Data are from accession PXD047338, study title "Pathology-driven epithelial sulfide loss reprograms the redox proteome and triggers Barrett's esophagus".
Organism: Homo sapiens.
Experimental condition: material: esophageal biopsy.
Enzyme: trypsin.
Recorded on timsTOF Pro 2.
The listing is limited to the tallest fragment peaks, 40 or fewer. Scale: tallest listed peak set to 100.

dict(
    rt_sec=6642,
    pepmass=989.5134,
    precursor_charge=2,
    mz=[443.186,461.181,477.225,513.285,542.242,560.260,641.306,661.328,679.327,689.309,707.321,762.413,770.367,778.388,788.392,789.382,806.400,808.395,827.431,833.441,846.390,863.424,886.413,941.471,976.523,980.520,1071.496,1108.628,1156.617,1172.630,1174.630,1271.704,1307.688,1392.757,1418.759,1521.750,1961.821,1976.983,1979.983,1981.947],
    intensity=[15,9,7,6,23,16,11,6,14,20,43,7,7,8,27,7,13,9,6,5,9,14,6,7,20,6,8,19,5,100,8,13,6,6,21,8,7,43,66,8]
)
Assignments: 443.186 b4-H2O, 461.181 b4, 542.242 b5-H2O, 560.260 b5, 679.327 a6, 689.309 b6-H2O, 707.321 b6, 788.392 b7-H2O, 806.400 b7, 846.390 y8-NH3, 863.424 y8, 976.523 y9, 980.520 p-H2O(2+), 1108.628 y11-CH4SO, 1172.630 y11, 1271.704 y12, 1418.759 y13
Peptide: ETETVFVPVIQAGM(ox)EALK
How sure: 90%
Modified residues: oxidation on M14; Chemical formula: C88H144N20O29S; Precursor error: -0.3 ppm; Cleavages seen: 6 of 17; Source protein: Protein transport protein Sec24C (SEC24C, P53992); Precursor neutral mass: 1977.012 Da